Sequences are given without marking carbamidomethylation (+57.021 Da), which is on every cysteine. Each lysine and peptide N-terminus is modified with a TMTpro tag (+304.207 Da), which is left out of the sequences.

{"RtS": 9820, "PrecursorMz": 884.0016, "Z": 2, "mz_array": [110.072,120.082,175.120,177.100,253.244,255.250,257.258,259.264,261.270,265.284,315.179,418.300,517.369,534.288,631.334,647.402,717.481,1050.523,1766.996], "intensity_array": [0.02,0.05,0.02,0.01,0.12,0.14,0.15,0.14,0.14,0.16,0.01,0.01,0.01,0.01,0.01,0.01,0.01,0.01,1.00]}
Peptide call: IVSLLAGFGETAER
Probability correct: 90%
Theoretical neutral mass: 1765.9899 Da
Precursor mass error: -0.7 ppm
Explained intensity: 54%
Backbone bonds with an ion: 4 of 13
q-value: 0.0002
Protein: Legumain (Lgmn, G3I1H5)
Position in protein: 357-370
Organism: Cricetulus griseus
Annotation:
120.08,imm. F
175.12,y1
418.30,b1
517.37,b2
717.48,b4
1050.52,y10
1767.00,parent

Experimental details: Material from Cricetulus griseus was analysed. Recorded for this sample: run type: fraction series; strain: CHO-K1 GS; material: cells; extract: tryptic peptides, high pH reversed-phase fraction; fraction: fraction 4. Proteins were cut into peptides with trypsin. Note that the instrument was timsTOF Pro.